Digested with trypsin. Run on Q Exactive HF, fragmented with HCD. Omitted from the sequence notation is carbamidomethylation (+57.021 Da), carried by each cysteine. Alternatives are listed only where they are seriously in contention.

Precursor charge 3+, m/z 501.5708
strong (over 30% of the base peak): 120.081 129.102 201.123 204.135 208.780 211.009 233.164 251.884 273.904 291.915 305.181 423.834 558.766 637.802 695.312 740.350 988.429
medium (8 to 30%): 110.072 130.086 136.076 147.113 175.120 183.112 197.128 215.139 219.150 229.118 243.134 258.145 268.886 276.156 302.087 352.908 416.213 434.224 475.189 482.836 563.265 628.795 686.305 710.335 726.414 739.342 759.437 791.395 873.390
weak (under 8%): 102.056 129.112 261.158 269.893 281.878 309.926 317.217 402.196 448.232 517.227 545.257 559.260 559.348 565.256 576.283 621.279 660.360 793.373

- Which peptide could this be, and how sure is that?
  LDGTKDYFEETGK - high

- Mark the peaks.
  102.056 -> imm. E; 120.081 -> imm. F; 129.102 -> y1-H2O; 130.086 -> y1-NH3; 136.076 -> imm. Y; 147.113 -> y1; 201.123 -> a2; 204.135 -> y2; 229.118 -> b2; 258.145 -> b5 2+; 305.181 -> y3; 402.196 -> internal DGTK; 416.213 -> y4-H2O; 434.224 -> y4; 545.257 -> y5-H2O; 558.766 -> y9 2+; 563.265 -> y5; 628.795 -> y11-H2O 2+; 637.802 -> y11 2+; 686.305 -> y12-H2O 2+; 695.312 -> y12 2+; 710.335 -> y6; 793.373 -> b7; 873.390 -> y7; 988.429 -> y8

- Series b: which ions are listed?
  b2, b5 and b7.